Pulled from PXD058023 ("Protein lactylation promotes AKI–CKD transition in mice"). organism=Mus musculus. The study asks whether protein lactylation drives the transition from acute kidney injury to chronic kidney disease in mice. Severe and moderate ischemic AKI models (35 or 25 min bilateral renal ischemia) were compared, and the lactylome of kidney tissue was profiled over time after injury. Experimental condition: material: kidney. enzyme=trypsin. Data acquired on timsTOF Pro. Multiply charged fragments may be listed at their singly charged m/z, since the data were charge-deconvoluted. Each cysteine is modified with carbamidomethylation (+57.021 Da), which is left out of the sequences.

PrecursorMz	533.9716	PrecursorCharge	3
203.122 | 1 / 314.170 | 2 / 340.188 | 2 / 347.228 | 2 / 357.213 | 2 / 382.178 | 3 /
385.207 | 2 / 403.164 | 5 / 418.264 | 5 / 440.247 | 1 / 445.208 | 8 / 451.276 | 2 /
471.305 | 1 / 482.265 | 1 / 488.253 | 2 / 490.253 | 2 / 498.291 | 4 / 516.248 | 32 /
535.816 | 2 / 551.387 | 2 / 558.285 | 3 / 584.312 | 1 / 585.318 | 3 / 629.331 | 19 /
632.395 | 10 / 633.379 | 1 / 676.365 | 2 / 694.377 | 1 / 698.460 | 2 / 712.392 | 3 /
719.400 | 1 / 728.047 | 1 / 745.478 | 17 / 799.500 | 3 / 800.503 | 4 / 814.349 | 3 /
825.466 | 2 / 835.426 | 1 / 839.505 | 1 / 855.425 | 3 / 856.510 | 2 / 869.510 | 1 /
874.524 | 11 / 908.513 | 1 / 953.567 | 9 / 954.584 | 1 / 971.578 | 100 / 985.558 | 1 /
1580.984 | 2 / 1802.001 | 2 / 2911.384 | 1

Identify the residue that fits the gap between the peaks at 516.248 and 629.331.
The gap equals 113.083 and corresponds to leucine or isoleucine (L/I), which has a residue mass of 113.084.

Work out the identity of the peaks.
971.578 y_8, 516.248 b_5, 629.331 b_6, 745.478 y_6, 874.524 y_7, 632.395 y_5, 953.567 y_8-H2O, 445.208 b_4, 418.264 y_4, 855.425 b_8, 347.228 y_3, 314.170 internal-IAE, 385.207 internal-IAEA, 488.253 a_5, 340.188 internal-IPE, 856.510 y_7-H2O

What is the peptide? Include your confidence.
MIAEAIPELK[+86.0368]ASIK (good)

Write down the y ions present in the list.
y3, y4, y5, y6, y7 and y8.

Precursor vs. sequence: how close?
theoretical_mz=533.9724; error=-1.5 ppm.

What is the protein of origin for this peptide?
Malate dehydrogenase, mitochondrial (Mdh2, P08249), residues 315 to 328.